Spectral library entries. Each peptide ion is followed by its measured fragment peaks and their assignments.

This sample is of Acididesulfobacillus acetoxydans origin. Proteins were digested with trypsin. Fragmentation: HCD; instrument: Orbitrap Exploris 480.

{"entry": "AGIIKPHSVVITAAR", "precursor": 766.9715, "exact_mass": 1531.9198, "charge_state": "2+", "mz_values": [1235.542, 1217.555, 1199.545, 1178.706, 1130.508, 1061.486, 1050.611, 974.450, 953.560, 865.356, 816.498, 761.346, 761.013, 760.679, 746.024, 745.686, 745.355, 740.357, 740.017, 739.689, 739.344, 731.340, 630.403, 589.858, 525.802, 387.230, 355.235, 327.241, 313.725, 309.432, 306.862, 300.194, 288.837, 272.127, 242.188, 242.152, 204.543, 194.356, 176.193, 175.121, 169.098, 141.103, 129.103], "intensity_values": [22, 17, 5, 10, 5, 5, 100, 8, 8, 5, 5, 10, 10, 4, 9, 16, 15, 14, 7, 10, 4, 4, 4, 14, 4, 5, 12, 7, 3, 3, 4, 48, 4, 7, 10, 34, 3, 4, 4, 9, 22, 6, 19], "annotation": ["", "", "", "y11", "", "", "y10", "", "y9", "", "y8", "", "", "", "", "", "", "", "", "", "", "", "y6", "y11++", "", "", "b4", "a4", "", "", "", "", "", "", "", "b3", "", "", "", "y1", "", "", ""]}
Conf.: 99%

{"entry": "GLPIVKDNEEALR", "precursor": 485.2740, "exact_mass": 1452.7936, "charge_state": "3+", "mz_values": [1186.662, 1167.610, 1074.558, 1073.569, 1014.762, 974.500, 847.396, 846.406, 759.397, 737.394, 681.331, 642.352, 606.323, 593.828, 555.303, 537.284, 520.771, 498.287, 488.277, 487.749, 467.232, 463.251, 428.573, 404.886, 359.240, 327.661, 325.677, 310.219, 296.197, 211.145, 200.144, 199.182, 185.166, 183.150, 175.120, 171.113, 164.690, 147.113, 143.119, 136.077, 129.103, 120.082, 111.701, 110.072], "intensity_values": [10, 10, 11, 15, 10, 27, 15, 40, 14, 12, 12, 43, 14, 35, 13, 70, 12, 21, 34, 42, 13, 12, 100, 10, 21, 9, 10, 10, 9, 21, 11, 13, 17, 63, 29, 13, 10, 9, 86, 25, 69, 26, 10, 26], "annotation": ["y10", "", "", "y9", "", "y8", "", "y7", "", "", "", "y11++", "", "y10++", "", "y9++", "", "", "y4", "y8++", "", "", "y11+++", "", "y3", "", "", "", "b6-NH3++", "LP internal", "", "", "", "LP-CO internal", "y1", "b2", "", "", "a2", "", "", "", "", ""]}
Conf.: 99%

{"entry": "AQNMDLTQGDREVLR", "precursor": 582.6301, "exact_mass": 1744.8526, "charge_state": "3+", "mz_values": [1372.650, 1282.628, 1057.560, 1054.527, 994.500, 979.519, 931.957, 924.442, 923.469, 882.421, 864.479, 850.415, 843.406, 837.914, 829.410, 827.437, 826.416, 823.439, 821.398, 820.897, 819.390, 798.268, 794.423, 791.409, 779.377, 774.076, 773.891, 773.706, 765.379, 764.890, 752.390, 751.904, 751.416, 743.892, 743.403, 732.431, 721.859, 719.426, 716.869, 711.394, 703.343, 702.846, 680.373, 651.348, 641.819, 629.308, 593.834, 579.329, 576.301, 571.286, 570.953, 565.297, 560.987, 552.946, 547.608, 543.232, 539.310, 537.292, 501.614, 501.277, 489.761, 486.768, 480.263, 479.954, 453.227, 432.746, 422.735, 387.274, 380.196, 361.123, 336.712, 314.148, 297.121, 288.205, 272.178, 246.092, 244.169, 242.152, 226.157, 200.104, 197.130, 186.089, 183.077, 175.120, 172.110, 171.115, 169.135, 166.050, 162.089, 155.082, 147.114, 145.062, 143.119, 136.077, 129.103, 120.082, 110.072, 104.054, 102.056, 101.072], "intensity_values": [3, 3, 2, 3, 4, 2, 2, 2, 3, 3, 4, 5, 7, 2, 19, 3, 3, 3, 3, 3, 4, 3, 4, 2, 4, 2, 100, 3, 15, 2, 6, 4, 9, 2, 3, 3, 3, 5, 28, 3, 10, 4, 2, 28, 4, 2, 26, 2, 4, 2, 2, 4, 2, 7, 2, 11, 2, 11, 6, 5, 2, 3, 5, 2, 2, 3, 3, 2, 4, 2, 5, 6, 2, 2, 3, 2, 2, 3, 2, 20, 4, 2, 15, 9, 2, 4, 5, 5, 2, 3, 2, 2, 3, 3, 17, 2, 4, 3, 2, 6], "annotation": ["", "", "", "", "", "", "", "", "", "", "", "", "", "y14++", "y14-NH3++", "y7-NH3", "", "", "", "", "", "", "", "", "", "", "y13++", "", "y13-NH3++", "y13-H2O++", "", "", "", "", "", "", "", "", "y12++", "", "", "", "", "y11++", "", "", "y10++", "", "", "", "", "", "", "", "", "", "", "y9++", "", "", "", "y8++", "", "", "", "", "y7++", "y3", "", "NMD internal", "y5++", "b3", "b3-NH3", "y2", "", "NM internal", "", "", "", "b2", "", "QG internal", "b2-NH3", "y1", "a2", "", "", "", "", "", "", "", "", "", "", "", "", "M immonium", "E immonium", "Q immonium"]}
Conf.: 99%